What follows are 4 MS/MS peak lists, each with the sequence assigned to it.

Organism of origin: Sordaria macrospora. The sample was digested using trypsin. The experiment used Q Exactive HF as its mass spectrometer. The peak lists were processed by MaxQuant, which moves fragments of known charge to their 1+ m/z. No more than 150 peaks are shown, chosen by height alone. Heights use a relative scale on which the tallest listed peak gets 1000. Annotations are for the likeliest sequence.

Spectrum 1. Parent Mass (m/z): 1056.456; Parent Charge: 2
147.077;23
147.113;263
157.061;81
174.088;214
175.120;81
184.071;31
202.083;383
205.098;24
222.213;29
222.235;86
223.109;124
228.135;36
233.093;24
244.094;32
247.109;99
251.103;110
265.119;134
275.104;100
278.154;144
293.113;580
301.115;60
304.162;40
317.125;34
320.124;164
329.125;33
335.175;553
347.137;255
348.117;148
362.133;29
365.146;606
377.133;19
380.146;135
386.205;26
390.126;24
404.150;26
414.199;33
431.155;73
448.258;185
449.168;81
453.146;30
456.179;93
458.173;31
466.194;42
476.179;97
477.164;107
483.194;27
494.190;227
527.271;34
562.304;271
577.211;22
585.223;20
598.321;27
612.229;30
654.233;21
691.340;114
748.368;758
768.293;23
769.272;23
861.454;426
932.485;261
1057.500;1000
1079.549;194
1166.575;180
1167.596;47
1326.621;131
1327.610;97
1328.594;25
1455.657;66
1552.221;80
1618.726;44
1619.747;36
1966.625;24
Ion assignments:
147.113 → y1
174.088 → a2
184.071 → b2-H2O
202.083 → b2
223.109 → int SY-CO
228.135 → int NI
233.093 → int SY-H2O
244.094 → int EN
251.103 → int SY
265.119 → int YE-CO
275.104 → int YE-H2O
278.154 → y2
293.113 → int YE
301.115 → int GEN
335.175 → y3
347.137 → b3-H2O
348.117 → b3-NH3
362.133 → int SYE-H2O
365.146 → b3
380.146 → int SYE
414.199 → int LGEN
448.258 → y4
453.146 → int YEC[+57.0215]
456.179 → int YEY
466.194 → a4
476.179 → b4-H2O
477.164 → b4-NH3
494.190 → b4
562.304 → y5
585.223 → int YEYE
691.340 → y6
748.368 → y7
768.293 → b6-H2O
769.272 → b6-NH3
861.454 → y8
932.485 → y9
1079.549 → y10
1166.575 → y11
1326.621 → y12
1455.657 → y13
1618.726 → y14
Putative IDs:
1) NSYEYEC[+57.0215]SFALGENIGMK - confident, 99%
Protein match: Elongation factor 3 (SMACR_03040, A0A8S8ZNZ7); Position in protein: 820-837

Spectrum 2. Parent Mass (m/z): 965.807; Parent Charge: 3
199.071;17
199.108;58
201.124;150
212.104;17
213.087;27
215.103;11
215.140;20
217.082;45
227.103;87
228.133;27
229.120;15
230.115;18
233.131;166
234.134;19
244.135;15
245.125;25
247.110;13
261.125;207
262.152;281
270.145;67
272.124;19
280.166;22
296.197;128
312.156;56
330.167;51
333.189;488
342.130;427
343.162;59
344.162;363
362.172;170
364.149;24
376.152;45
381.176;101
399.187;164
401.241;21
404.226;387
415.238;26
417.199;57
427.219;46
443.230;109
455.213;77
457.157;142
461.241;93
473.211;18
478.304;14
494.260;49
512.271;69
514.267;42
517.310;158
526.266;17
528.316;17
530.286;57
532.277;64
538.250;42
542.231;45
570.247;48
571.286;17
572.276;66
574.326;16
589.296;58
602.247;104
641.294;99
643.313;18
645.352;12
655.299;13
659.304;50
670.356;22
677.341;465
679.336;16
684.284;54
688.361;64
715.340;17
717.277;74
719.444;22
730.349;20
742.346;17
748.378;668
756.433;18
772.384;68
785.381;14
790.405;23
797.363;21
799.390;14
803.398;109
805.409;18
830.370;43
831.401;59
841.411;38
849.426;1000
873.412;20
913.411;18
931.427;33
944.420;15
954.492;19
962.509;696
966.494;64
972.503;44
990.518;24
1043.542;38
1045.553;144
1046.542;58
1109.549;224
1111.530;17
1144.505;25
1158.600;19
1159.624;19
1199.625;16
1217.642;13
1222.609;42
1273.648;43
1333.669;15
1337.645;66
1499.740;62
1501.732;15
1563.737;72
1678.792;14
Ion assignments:
199.071 → int SE-H2O
199.108 → int EP-CO
201.124 → b2
212.104 → int AAS-H2O
213.087 → int DP
215.103 → int VD
215.140 → int LT
217.082 → int SE
227.103 → int EP
228.133 → int VAG
229.120 → int DL
230.115 → int AAS
233.131 → int PY-CO
234.134 → int PY-CO isotope
245.125 → y2-NH3
261.125 → int PY
262.152 → y2
272.124 → int GVD
296.197 → b3-H2O
312.156 → int VDP
330.167 → y6-H2O++
333.189 → y3
342.130 → int DPE
343.162 → int AGVD
344.162 → int PYT-H2O
362.172 → int PYT
376.152 → int DLM[+15.9949]
401.241 → b4
404.226 → y4
417.199 → int SLSE
427.219 → int LSEP
455.213 → int PEDL
457.157 → int DPED
461.241 → int PYTV
512.271 → b5-H2O
517.310 → y5
530.286 → b5
532.277 → int PYTVA
589.296 → int PYTVAG
602.247 → int PEDLM[+15.9949]
677.341 → y6
715.340 → int PEDLM[+15.9949]L
748.378 → y7
772.384 → b7-H2O
790.405 → b7
849.426 → y8
962.509 → y9
972.503 → b9-H2O
990.518 → b9
1043.542 → b10-H2O
1045.553 → y10-CH4SO
1109.549 → y10
1199.625 → b12-H2O
1217.642 → b12
1678.792 → y15
Putative IDs:
1) LSLSEPYTVAGVDPEDLM[+15.9949]LTAC[+57.0215]LAASR - confident, 99%
Protein match: Plasma membrane ATPase (SMACR_02399, A0A8S8ZI81); Position in protein: 390-416

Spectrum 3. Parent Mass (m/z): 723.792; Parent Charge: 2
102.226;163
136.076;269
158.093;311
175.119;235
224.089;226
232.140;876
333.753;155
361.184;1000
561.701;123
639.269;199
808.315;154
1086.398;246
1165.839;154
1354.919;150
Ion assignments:
136.076 → imm(Y)
158.093 → y1-NH3
175.119 → y1
232.140 → y2
361.184 → y3
639.269 → y5
808.315 → b6
1086.398 → b8
Putative IDs:
1) DEYREDYDEGR - fairly confident, 90%
Protein match: Nuclear cap-binding protein subunit 2 (SMACR_05283, A0A8S8ZN74); Position in protein: 153-163

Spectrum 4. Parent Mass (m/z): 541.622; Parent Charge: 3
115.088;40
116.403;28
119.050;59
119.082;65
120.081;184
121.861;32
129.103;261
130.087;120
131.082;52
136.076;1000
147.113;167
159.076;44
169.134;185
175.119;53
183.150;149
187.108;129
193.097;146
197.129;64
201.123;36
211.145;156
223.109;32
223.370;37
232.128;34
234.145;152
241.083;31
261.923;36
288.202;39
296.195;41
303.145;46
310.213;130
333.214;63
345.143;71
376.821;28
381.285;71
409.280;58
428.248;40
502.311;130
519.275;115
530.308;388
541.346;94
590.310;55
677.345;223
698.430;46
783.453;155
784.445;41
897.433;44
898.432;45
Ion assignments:
129.103 → y1-H2O
130.087 → y1-NH3
131.082 → int SA-CO
136.076 → imm(Y)
147.113 → y1
159.076 → int SA
169.134 → int PV-CO
183.150 → int PI-CO
187.108 → int VS
197.129 → int PV
211.145 → int PI
234.145 → y2
303.145 → b2-NH3
310.213 → int IPV
333.214 → y3
502.311 → a4
519.275 → y5
530.308 → b4
590.310 → y6
677.345 → y7
783.453 → b7
897.433 → y9
898.432 → y9 isotope
Putative IDs:
1) YRPIPVGYSAADVSK - confident, 99%
Protein match: 1,3-beta-glucanosyltransferase (SMACR_00788, A0A8S9A0L5); Position in protein: 191-205